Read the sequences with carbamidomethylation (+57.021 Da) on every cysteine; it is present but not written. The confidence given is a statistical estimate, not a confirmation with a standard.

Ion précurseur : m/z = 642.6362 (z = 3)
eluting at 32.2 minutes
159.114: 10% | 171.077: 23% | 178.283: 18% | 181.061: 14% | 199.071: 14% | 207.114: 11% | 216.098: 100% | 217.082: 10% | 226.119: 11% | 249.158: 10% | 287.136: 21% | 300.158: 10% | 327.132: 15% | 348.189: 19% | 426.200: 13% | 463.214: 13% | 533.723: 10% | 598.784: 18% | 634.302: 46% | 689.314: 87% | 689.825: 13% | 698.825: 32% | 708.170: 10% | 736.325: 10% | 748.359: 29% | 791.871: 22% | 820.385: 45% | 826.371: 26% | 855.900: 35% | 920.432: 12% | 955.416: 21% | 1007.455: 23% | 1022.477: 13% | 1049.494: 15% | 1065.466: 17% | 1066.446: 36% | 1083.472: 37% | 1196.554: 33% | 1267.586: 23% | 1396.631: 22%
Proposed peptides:
- TNAGSVEAIQEHPEDSNK (confidence 0.99)
Mods: none
Monoisotopic mass: 1924.8763 Da
Mass error: +5.5 ppm
Cleavages seen: 13 of 17
Stretches of unproven order: T1-N2, P13-E14, S16-K18
Fragment assignments:
m/z 199.071: b2-NH3
m/z 216.098: b2
m/z 287.136: b3
m/z 300.158: int. VEA
m/z 327.132: b4-NH3
m/z 348.189: y3
m/z 463.214: y4
m/z 533.723: y9-NH3^2
m/z 598.784: y10^2
m/z 634.302: y11^2
m/z 689.314: y6
m/z 689.825: y12-H2O^2
m/z 698.825: y12^2
m/z 748.359: y13^2
m/z 791.871: y14^2
m/z 820.385: y15^2
m/z 826.371: y7
m/z 855.900: y16^2
m/z 955.416: y8
m/z 1065.466: y9-H2O
m/z 1066.446: y9-NH3
m/z 1083.472: y9
m/z 1196.554: y10
m/z 1267.586: y11
m/z 1396.631: y12

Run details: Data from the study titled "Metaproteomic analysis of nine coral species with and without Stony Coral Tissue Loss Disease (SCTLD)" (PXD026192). Digestion: trypsin. Run on Orbitrap Fusion Lumos.